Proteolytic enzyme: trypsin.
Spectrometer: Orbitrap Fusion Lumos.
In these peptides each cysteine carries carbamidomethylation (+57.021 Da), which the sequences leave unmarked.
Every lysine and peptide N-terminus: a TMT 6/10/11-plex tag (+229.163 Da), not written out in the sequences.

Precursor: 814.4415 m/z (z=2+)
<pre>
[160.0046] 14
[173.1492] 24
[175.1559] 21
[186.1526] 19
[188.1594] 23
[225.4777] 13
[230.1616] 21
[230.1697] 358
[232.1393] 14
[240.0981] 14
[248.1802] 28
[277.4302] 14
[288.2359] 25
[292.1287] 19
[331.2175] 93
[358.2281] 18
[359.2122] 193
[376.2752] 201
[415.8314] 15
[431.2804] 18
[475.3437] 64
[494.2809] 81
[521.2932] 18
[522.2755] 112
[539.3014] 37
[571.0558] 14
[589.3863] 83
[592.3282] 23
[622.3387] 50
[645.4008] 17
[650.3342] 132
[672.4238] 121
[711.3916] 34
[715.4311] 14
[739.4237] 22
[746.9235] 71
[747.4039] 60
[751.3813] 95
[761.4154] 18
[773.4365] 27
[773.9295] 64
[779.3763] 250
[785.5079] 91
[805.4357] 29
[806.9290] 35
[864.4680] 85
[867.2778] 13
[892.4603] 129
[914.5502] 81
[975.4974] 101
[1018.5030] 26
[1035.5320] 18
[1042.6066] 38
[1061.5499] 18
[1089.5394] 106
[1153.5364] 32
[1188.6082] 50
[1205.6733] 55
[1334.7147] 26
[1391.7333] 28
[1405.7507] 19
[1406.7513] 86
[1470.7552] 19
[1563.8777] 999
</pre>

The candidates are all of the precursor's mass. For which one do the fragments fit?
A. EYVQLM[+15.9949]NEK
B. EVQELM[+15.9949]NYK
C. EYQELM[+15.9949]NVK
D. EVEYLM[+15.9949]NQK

EYQELM[+15.9949]NVK, listed as C. Number of matched b and y ions: 3 for A, 4 for B, 9 for C and 3 for D.

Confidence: 0.99
Peak annotations:
376.2752 y1
475.3437 y2
589.3863 y3
359.2122 b1
522.2755 b2
650.3342 b3
779.3763 b4
892.4603 b5
1153.5364 b7
672.4238 y4-CH4SO
785.5079 y5-CH4SO
914.5502 y6-CH4SO
1042.6066 y7-CH4SO
1205.6733 y8-CH4SO
975.4974 b6-CH4SO
1089.5394 b7-CH4SO
1188.6082 b8-CH4SO
331.2175 a1
494.2809 a2
622.3387 a3
751.3813 a4
864.4680 a5
805.4357 parent-H2O^2+
230.1697 whole tag